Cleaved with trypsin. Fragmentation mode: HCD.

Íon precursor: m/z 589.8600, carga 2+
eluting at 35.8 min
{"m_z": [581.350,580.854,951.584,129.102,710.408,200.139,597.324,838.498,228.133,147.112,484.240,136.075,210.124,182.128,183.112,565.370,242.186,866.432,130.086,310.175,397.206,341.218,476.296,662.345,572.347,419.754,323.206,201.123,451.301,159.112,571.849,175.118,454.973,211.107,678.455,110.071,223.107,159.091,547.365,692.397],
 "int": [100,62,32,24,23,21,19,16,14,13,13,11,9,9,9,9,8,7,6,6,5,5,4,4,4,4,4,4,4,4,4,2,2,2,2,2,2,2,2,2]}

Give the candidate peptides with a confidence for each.
#1 QVLKIISSYK (almost certain)

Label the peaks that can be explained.
129.102 → y1-H2O
130.086 → y1-NH3
136.075 → imm. Y
147.112 → y1
183.112 → int(IS-H2O)
200.139 → a2
201.123 → int(IS)
210.124 → b2-H2O
211.107 → b2-NH3
228.133 → b2
242.186 → int(LK)
310.175 → y2
323.206 → b3-H2O
341.218 → b3
397.206 → y3
419.754 → y7++
451.301 → b4-H2O
476.296 → y8++
484.240 → y4
565.370 → b5-NH3
580.854 → parent-H2O++
581.350 → parent-NH3++
597.324 → y5
678.455 → b6-NH3
692.397 → y6-H2O
710.408 → y6
838.498 → y7
951.584 → y8

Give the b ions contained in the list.
b2 and b3.

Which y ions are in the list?
y1, y2, y3, y4, y5, y6, y7 and y8.

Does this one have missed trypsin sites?
n = 1; after K4.